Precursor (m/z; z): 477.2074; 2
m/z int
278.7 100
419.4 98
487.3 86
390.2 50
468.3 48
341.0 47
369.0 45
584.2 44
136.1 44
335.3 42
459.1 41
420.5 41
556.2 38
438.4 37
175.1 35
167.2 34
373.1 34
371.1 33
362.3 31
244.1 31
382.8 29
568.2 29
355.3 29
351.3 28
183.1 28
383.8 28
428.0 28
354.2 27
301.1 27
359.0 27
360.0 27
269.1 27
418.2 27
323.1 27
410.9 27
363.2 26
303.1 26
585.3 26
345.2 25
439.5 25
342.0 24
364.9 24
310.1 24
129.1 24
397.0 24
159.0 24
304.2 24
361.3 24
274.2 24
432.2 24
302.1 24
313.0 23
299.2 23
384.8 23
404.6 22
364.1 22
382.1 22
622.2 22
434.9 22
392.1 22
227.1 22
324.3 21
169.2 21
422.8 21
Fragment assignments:
mz,ion
175.1,y1+ +R
303.1,y2+ +Q
390.2,y3+ +S
487.3,y4+ +P
244.1,y4++
556.2,y5-H3PO4+
169.2,b2-H2O+
159.0,a2+
468.3,prec-H2O++
Call: EGLS(+79.97)PSQR
Confidence in the match: confident
Modifications: phosphorylation on S4
Molecular formula: C35H61N12O17P
Precursor mass error: -1.3 ppm
Explained intensity: 18%
Cleavages seen: 4 of 7
Source protein: TCF3 fusion partner homolog (Tfpt, Q3U1J1)
Protein positions: 164-171
Species: Mus musculus
Order taken from the database: E1-S4

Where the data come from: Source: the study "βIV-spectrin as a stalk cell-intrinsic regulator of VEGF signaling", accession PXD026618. Sample from Mus musculus. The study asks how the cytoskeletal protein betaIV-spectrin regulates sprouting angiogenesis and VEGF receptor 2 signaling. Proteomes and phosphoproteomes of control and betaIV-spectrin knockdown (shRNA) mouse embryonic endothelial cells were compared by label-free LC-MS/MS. The instrument in this experiment was Orbitrap Fusion Lumos. Expect fragment mass errors of up to 0.5 m/z.